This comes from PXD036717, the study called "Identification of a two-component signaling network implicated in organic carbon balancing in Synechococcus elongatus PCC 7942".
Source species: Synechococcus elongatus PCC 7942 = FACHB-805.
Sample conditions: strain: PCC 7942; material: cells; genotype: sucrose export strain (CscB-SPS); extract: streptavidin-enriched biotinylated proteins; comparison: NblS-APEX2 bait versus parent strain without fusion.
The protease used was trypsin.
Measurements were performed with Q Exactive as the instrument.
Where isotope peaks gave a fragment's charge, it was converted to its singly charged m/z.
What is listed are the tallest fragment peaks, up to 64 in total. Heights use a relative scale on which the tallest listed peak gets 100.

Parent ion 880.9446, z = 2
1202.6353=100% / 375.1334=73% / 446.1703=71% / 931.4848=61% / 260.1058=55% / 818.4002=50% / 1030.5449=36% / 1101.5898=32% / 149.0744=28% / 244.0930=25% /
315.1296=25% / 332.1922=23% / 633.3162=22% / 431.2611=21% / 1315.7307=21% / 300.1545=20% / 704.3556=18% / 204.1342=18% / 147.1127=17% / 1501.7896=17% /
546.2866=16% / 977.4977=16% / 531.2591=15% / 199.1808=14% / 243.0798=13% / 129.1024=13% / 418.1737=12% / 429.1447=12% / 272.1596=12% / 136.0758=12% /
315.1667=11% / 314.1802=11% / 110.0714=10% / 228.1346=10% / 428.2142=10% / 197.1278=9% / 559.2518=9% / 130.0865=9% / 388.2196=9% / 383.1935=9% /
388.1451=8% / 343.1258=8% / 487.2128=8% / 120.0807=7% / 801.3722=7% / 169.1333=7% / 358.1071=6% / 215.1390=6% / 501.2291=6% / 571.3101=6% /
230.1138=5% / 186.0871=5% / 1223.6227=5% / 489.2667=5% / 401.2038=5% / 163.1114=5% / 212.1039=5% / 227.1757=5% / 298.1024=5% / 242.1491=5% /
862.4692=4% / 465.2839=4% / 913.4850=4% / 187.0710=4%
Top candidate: MQDAITAVINASDVQGK 99%
Modifications: none
Mass error: -1.6 ppm
Taxon: Synechococcus sp.
Neutral mass: 1759.875 Da
Residues whose order the peaks leave open: M1-Q2
Annotated peaks:
1202.6353=100% (y12+) / 375.1334=73% (b3+) / 446.1703=71% (b4+) / 931.4848=61% (y9+) / 260.1058=55% (b2+) / 818.4002=50% (y8+) / 1030.5449=36% (y10+) / 1101.5898=32% (y11+) / 149.0744=28% (n/a) / 244.0930=25% (int. QD) /
315.1296=25% (int. QDA) / 332.1922=23% (y3+) / 633.3162=22% (y6+) / 431.2611=21% (y4+) / 1315.7307=21% (y13+) / 300.1545=20% (int. DAI) / 704.3556=18% (y7+) / 204.1342=18% (y2+) / 147.1127=17% (y1+) / 1501.7896=17% (y15+) /
546.2866=16% (y5+) / 977.4977=16% (n/a) / 531.2591=15% (a5+) / 199.1808=14% (n/a) / 243.0798=13% (b2-NH3+) / 129.1024=13% (y1-H2O+) / 418.1737=12% (a4+) / 429.1447=12% (b4-NH3+) / 272.1596=12% (int. TAV) / 136.0758=12% (n/a) /
315.1667=11% (y3-NH3+) / 314.1802=11% (y3-H2O+) / 110.0714=10% (n/a) / 228.1346=10% (int. IN) / 428.2142=10% (int. QDAI) / 197.1278=9% (int. IT-H2O) / 559.2518=9% (b5+) / 130.0865=9% (y1-NH3+) / 388.2196=9% (n/a) / 383.1935=9% (n/a) /
388.1451=8% (int. NASD) / 343.1258=8% (n/a) / 487.2128=8% (n/a) / 120.0807=7% (n/a) / 801.3722=7% (y8-NH3+) / 169.1333=7% (n/a) / 358.1071=6% (b3-NH3+) / 215.1390=6% (int. IT) / 501.2291=6% (n/a) / 571.3101=6% (n/a) /
230.1138=5% (n/a) / 186.0871=5% (int. NA) / 1223.6227=5% (n/a) / 489.2667=5% (n/a) / 401.2038=5% (int. DAIT) / 163.1114=5% (n/a) / 212.1039=5% (n/a) / 227.1757=5% (n/a) / 298.1024=5% (n/a) / 242.1491=5% (n/a) /
862.4692=4% (n/a) / 465.2839=4% (n/a) / 913.4850=4% (n/a) / 187.0710=4% (int. DA)